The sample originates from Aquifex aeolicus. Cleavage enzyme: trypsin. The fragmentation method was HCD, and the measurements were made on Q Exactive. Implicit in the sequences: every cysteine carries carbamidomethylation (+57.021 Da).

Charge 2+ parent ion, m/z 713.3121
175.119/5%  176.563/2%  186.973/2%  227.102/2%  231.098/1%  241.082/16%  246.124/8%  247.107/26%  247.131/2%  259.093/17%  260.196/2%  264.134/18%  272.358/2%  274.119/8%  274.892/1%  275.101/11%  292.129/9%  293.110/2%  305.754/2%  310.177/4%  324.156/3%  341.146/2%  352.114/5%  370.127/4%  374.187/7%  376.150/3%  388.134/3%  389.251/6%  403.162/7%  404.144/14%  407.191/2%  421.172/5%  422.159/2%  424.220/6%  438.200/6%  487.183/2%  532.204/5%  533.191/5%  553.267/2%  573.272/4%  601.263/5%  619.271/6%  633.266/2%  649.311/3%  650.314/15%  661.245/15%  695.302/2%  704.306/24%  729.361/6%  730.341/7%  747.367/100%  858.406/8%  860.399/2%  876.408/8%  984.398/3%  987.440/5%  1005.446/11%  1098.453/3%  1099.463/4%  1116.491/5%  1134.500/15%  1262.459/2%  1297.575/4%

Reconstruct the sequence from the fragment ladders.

Given a precursor m/z of 713.3121 and a charge of 2+, the neutral mass equals 1424.610 Da.

We read the y series from the C-terminus, starting from water plus a proton (19.018):
y2 310.177: +291.159 = a gap that may be K + Y (this step gives no order)
y3 424.220: +114.043 = N
y4 553.267: +129.047 = E
y5 650.314: +97.047 = P
y6 747.367: +97.053 = P
y7 876.408: +129.041 = E
y8 1005.446: +129.038 = E
y9 1134.500: +129.054 = E
y10 1297.575: +163.075 = Y
Difference between MH+ and the last y ion: 128.04 = Q

b series from the N-terminal end, starting value H+ (1.007):
b2 292.129: +291.122 = a gap that may be Q + Y (this step gives no order)
b3 421.172: +129.043 = E

Putting the steps together: QYEEEPPEN[gap 291.159]. This is not a full sequence.

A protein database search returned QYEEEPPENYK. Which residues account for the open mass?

291.159 = YK (calculated 291.158)
Peptide mass: 1424.610 Da (calculated).

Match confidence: 99%
Fragment matches: 747.367 y6+, 704.306 prec-H2O++, 264.134 a2+, 259.093 internal EE, 241.082 internal EE-H2O, 661.245 b5-H2O+, 1134.500 y9+, 650.314 y5+, 404.144 b3-NH3+, 275.101 b2-NH3+, 1005.446 y8+, 292.129 b2+, 858.406 y7-H2O+, 274.119 b2-H2O+, 876.408 y7+, 374.187 y6++, 403.162 b3-H2O+, 730.341 y6-NH3+, 424.220 y3+, 729.361 y6-H2O+, 438.200 internal PPEN, 533.191 b4-NH3+, 421.172 b3+, 987.440 y8-H2O+, 1116.491 y9-H2O+, 532.204 b4-H2O+, 601.263 internal PPENY, 310.177 y2+, 1297.575 y10+, 1099.463 b9-H2O+ iso1, 370.127 internal EEE-H2O, 324.156 internal EPP, 388.134 internal EEE, 1098.453 b9-H2O+, 984.398 b8-H2O+, 341.146 internal PEN, 407.191 y3-NH3+, 553.267 y4+, 227.102 internal EP, 422.159 internal YEE, 231.098 internal EE-CO